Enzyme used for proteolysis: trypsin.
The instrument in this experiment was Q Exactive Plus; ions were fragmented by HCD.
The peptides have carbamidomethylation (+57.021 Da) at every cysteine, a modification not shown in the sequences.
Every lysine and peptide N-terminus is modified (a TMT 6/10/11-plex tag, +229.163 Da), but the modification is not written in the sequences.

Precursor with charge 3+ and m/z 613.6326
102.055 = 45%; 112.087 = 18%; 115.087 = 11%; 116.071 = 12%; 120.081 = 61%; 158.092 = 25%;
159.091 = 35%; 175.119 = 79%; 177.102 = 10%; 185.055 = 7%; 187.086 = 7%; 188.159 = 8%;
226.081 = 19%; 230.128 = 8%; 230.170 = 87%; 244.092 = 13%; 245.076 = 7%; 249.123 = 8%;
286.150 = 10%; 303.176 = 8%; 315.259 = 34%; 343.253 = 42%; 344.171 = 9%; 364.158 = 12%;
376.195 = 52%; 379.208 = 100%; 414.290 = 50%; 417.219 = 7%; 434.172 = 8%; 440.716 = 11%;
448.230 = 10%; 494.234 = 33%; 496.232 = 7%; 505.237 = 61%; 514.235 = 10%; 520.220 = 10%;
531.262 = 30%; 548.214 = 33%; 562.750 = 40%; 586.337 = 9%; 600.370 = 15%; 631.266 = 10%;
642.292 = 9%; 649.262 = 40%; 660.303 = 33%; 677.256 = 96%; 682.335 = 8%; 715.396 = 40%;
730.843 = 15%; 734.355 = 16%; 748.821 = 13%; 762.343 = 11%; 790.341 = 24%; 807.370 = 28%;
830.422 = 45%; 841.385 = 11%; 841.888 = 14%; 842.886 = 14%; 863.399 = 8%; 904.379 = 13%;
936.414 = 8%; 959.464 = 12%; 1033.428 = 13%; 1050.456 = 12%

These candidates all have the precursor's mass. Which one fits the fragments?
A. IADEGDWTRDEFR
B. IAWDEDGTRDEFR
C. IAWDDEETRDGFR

IAWDDEETRDGFR, labeled C.

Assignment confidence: secure, 99%
Interpreted peaks: 102.06 (imm. E) | 112.09 (imm. R-NH3) | 120.08 (imm. F) | 158.09 (y1-NH3+) | 159.09 (imm. W) | 175.12 (y1+) | 230.17 (tag ion) | 245.08 (int DE) | 315.26 (a1+) | 343.25 (b1+) | 376.20 (y6++) | 379.21 (y3+) | 414.29 (b2+) | 440.72 (y7++) | 494.23 (y4+) | 496.23 (y8-H2O++) | 505.24 (y8++) | 562.75 (y9++) | 600.37 (b3+) | 715.40 (b4+) | 730.84 (b10++) | 734.36 (y6-NH3+) | 748.82 (y12++) | 830.42 (b5+) | 863.40 (y7-NH3+) | 959.46 (b6+)